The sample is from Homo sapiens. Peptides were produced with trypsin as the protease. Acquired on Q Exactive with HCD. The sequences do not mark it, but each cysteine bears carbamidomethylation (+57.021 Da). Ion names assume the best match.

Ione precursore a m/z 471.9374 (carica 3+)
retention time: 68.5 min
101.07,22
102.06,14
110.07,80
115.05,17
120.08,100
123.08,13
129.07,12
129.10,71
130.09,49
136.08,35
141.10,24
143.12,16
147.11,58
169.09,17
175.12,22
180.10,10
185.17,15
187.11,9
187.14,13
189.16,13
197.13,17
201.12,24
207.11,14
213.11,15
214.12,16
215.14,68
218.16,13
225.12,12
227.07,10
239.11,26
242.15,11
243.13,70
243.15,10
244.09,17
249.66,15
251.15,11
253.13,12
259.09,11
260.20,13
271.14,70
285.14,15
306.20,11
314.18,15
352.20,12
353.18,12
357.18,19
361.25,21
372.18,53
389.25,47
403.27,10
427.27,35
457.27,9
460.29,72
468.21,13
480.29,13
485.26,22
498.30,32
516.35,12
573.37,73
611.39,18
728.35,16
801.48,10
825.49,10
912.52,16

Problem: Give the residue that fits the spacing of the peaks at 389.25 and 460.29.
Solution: The interval measures 71.04 and matches alanine (A), residue mass 71.04.

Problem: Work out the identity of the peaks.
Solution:
573.37	y4
460.29	y3
129.10	y1-H2O
243.13	b2
215.14	a2
147.11	y1
372.18	b3
130.09	y1-NH3
389.25	y2
427.27	LAK[+114.0429] internal
101.07	imm Q
485.26	b4
357.18	LQD internal
912.52	y7-NH3
728.35	b6
102.06	imm E
225.12	b2-H2O
801.48	y6
457.27	a4

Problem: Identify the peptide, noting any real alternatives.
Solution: LEELQDILAK[+114.0429]K
Probability: 0.99

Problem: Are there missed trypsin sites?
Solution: Count: 0.

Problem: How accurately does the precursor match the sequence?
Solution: The computed m/z is 471.9364; the error is therefore +2.0 ppm.

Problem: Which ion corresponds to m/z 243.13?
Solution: m/z 243.13 is due to b2, that is, the first 2 residues (LE), charge 1+.